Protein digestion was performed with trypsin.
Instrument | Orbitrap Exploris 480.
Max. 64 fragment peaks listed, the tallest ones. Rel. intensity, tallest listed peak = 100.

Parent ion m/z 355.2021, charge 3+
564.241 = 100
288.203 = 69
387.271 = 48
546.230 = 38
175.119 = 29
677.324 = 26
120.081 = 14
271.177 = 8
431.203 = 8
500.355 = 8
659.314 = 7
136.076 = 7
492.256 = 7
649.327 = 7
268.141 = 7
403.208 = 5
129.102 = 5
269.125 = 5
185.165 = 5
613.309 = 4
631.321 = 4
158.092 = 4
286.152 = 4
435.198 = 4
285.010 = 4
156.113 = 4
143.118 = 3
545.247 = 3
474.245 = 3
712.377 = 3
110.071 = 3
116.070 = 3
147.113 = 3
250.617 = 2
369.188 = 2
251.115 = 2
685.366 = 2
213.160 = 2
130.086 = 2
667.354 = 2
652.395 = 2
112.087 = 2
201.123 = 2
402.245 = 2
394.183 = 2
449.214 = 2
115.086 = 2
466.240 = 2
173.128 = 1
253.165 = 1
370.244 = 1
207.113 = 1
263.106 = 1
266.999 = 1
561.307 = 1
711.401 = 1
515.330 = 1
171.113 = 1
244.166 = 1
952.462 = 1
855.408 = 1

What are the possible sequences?
ERYDLVLR (prob. 99%)

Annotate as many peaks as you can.
112.087 → R-NH3 immonium
136.076 → Y immonium
158.092 → y1-NH3
175.119 → y1
185.165 → int. LV-CO
213.160 → int. LV
268.141 → b2-H2O
269.125 → b2-NH3
271.177 → y2-NH3
286.152 → b2
288.203 → y2
370.244 → y3-NH3
387.271 → y3
431.203 → b3-H2O
435.198 → int. RYD
449.214 → b3
500.355 → y4
546.230 → b4-H2O
564.241 → b4
649.327 → a5
659.314 → b5-H2O
677.324 → b5

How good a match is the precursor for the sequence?
A theoretical m/z of 355.2013 puts the error at +2.1 ppm.